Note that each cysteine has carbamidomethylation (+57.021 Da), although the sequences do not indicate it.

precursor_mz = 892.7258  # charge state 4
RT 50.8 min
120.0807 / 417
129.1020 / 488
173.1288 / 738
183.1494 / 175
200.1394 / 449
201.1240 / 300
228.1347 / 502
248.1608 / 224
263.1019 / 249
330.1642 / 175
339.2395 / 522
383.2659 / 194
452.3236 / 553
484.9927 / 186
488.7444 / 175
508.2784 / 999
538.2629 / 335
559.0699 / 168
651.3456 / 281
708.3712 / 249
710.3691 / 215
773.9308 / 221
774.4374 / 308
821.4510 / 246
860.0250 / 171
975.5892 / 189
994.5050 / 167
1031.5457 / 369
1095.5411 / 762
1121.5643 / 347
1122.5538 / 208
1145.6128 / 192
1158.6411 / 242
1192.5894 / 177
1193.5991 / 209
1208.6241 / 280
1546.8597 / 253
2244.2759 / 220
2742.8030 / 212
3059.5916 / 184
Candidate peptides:
  SIEAHIGINGEANLDFLNIPLKIPEM(ox)TLPYTK [0.90]
Error: +1.3 ppm
Intensity explained: 79%
Backbone bonds with an ion: 14 of 31
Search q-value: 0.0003
Order taken from the database: S1-I2, A4-H5, N9-E11, N13-L14, D15-I19, P20-K22, P24-L28, P29-Y30, T31-K32
Interpreted peaks: immonium F 120.0807, y1-H2O 129.1020, a2 173.1288, internal IN-CO 200.1394, b2 201.1240, internal IN 228.1347, y2 248.1608, internal DF 263.1019, b3 330.1642, internal PLK 339.2395, internal IPLK 452.3236, y4 508.2784, b5 538.2629, b6 651.3456, b7 708.3712, b14(2+) 710.3691, y13(2+) 773.9308, y13(2+) 13C 774.4374, b8 821.4510, y9-CH4SO 1031.5457, y9 1095.5411, b11 1121.5643, b12 1192.5894, b12 13C 1193.5991, y10 1208.6241, y13 1546.8597

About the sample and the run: For digestion, trypsin was used. Spectrometer: Q Exactive.